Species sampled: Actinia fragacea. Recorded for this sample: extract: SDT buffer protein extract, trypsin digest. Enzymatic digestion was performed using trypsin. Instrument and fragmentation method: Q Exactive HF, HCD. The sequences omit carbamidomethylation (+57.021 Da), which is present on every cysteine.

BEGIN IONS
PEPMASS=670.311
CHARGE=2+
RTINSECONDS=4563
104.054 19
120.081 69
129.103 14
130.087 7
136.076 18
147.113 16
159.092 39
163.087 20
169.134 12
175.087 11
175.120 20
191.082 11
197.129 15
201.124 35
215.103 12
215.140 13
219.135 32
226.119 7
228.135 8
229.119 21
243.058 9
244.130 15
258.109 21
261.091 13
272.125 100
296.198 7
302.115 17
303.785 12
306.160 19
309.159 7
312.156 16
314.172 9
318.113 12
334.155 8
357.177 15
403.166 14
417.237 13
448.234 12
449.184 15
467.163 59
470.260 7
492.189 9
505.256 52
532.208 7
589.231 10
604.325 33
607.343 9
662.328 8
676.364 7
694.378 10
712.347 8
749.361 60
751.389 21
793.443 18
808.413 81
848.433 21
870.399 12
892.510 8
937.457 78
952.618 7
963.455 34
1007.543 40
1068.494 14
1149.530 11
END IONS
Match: (+43.01)-DLMEGFVGCIR - 0.85
PTMs: carbamylation on the N-terminus
Formula: C56H90N16O18S2
Cleavages seen: 8 of 10
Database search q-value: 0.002
From protein: EGF and laminin G domain-containing protein-like (LOC116295432, A0A6P8HRT5)
Position in protein: 780-790
Order not shown by the fragments: D1-L2, C9-I10
Fragment ions: 175.120 is y(1), 448.234 is y(3), 505.256 is y(4), 604.325 is y(5), 751.389 is y(6), 808.413 is y(7), 937.457 is y(8), 1068.494 is y(9), 272.125 is b(2), 403.166 is b(3), 532.208 is b(4), 589.231 is b(5), 244.130 is a(2), 261.091 is ME internal, 318.113 is MEG internal, 104.054 is imm. M, 120.081 is imm. F